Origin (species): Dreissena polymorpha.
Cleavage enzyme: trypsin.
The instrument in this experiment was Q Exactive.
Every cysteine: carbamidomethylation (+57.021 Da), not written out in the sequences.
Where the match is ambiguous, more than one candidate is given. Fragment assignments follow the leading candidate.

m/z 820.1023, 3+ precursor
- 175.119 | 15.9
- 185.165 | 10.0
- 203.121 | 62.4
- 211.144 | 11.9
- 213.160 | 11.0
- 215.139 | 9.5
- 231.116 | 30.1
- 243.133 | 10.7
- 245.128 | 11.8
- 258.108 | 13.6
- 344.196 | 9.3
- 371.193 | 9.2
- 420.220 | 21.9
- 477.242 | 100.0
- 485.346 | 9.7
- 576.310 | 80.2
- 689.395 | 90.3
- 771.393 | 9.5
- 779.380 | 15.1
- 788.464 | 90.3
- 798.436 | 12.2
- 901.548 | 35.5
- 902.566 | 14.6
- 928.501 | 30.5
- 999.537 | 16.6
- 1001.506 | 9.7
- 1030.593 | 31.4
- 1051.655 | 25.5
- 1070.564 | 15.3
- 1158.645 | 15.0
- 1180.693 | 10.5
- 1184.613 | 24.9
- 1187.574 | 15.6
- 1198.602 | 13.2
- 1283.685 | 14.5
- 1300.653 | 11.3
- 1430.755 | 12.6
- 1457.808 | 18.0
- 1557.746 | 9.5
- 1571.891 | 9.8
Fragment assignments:
477.242  y5
689.395  y7
788.464  y8
576.310  y6
203.121  a2
901.548  y9
1030.593  y10
231.116  b2
420.220  y4
1457.808  y14
175.119  y1
1187.574  b11
779.380  b14^2
1158.645  y11
258.108  int. QE
1300.653  b12
213.160  int. IV
243.133  int. EI
185.165  int. IV-CO
1001.506  b9
1557.746  b14
215.139  int. EI-CO
371.193  int. EIQ
Peptide matches:
#1 VMEDGDLKIGEIQEIVLVGGSTR | confident, 99%
Mods: none
Molecular formula: C105H180N28O37S
Theoretical neutral mass: 2457.2785 Da
Intensity explained: 74%
Bond coverage: 12 of 22
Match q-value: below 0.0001
Protein: Uncharacterized protein (DPMN_156142, A0A9D4FP92)
Residues: 405-427
Taxon: Dreissena polymorpha